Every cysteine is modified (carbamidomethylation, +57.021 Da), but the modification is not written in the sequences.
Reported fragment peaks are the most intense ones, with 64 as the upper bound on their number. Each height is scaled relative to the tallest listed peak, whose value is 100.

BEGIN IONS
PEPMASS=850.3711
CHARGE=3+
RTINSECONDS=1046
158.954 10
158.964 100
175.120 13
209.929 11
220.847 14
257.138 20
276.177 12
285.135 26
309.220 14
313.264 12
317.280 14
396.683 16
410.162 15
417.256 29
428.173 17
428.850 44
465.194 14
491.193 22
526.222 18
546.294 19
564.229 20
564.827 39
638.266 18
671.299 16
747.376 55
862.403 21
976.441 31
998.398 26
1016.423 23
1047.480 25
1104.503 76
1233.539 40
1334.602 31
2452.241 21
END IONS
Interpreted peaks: y(1) 175.120 | a(2) 257.138 | b(2) 285.135 | y(4) 417.256 | b(8)-NH3++ 428.173 | b(9)++ 465.194 | y(5) 546.294 | b(12)-NH3++ 564.229 | b(6) 671.299 | y(7) 747.376 | y(8) 862.403 | y(9) 976.441 | b(10)-H2O 998.398 | b(10) 1016.423 | y(10) 1047.480 | y(11) 1104.503 | y(12) 1233.539 | y(13) 1334.602
Rank 1: HFSNANNSGSAGATEGANDSNEGGKR (0.99)
Chemical formula: C99H153N37O43
Calculated monoisotopic mass: 2548.0923 Da
Error: -0.3 ppm
Backbone bonds with an ion: 14 of 25
Organism: Madurella mycetomatis
Precursor neutral mass: 2548.091 Da

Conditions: Sample source (organism): Madurella mycetomatis. Recorded for this sample: strain: MM55; material: mycelia; treatment: iron limitation; time: 7 days; medium: iron-deplete yeast nitrogen base with glucose and glutamine, pH 6.5; extract: SDS lysate, FASP tryptic digest. Digestion protease: trypsin. Mass spectrometer: Q Exactive. Fragmentation method: HCD.